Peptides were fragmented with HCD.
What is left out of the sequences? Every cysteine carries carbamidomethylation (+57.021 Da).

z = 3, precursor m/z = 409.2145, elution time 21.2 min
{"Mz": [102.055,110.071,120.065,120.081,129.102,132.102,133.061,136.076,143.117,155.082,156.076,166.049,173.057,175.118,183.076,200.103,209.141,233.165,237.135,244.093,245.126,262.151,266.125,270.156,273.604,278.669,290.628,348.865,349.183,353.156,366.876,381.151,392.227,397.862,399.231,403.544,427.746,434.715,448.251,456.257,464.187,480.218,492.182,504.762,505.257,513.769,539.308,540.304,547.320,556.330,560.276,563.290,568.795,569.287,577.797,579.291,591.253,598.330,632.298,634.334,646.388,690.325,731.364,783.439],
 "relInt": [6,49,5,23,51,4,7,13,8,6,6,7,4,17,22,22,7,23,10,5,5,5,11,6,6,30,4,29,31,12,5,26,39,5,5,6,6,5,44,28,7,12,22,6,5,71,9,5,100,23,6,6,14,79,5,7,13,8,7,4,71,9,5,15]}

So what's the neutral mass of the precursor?
Evaluating 3 × (m/z − 1.00728) gives 1224.622 Da.

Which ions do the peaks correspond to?
y1 +R: 175.12
y2 +S: 262.15
y3 +S: 349.18
y4 +V: 448.25
y5 +V: 547.32
y6 +V: 646.39
y7^2+ +H: 392.23
y8^2+ +A: 427.75
y9^2+ +G: 456.26
y10^2+ +D: 513.77
y11^2+ +Q: 577.80
b2 +AQ: 200.10
b6^2+: 290.63
y2-NH3: 245.13
y10-H2O^2+: 504.76
y10-NH3^2+: 505.26
y11-H2O^2+: 568.80
y11-NH3^2+: 569.29
b2-NH3: 183.08
internal-DG: 173.06
internal-HV-CO: 209.14
internal-HV: 237.14
internal-QD: 244.09
internal-GAH: 266.13
internal-DGAH: 381.15
Imm-H: 110.07

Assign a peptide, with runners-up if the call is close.
AQDGAHVVVSSR
Posterior probability: 0.99
Close rivals: none

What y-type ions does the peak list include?
y1, y2, y3, y4, y5, y6, y7, y8, y9, y10 and y11.

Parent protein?
Dehydrogenase/reductase SDR family member 4 (DHRS4, Q9BTZ2), residues 53 to 64.

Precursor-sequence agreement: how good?
The calculated m/z equals 409.2143; accordingly, the error equals +0.5 ppm.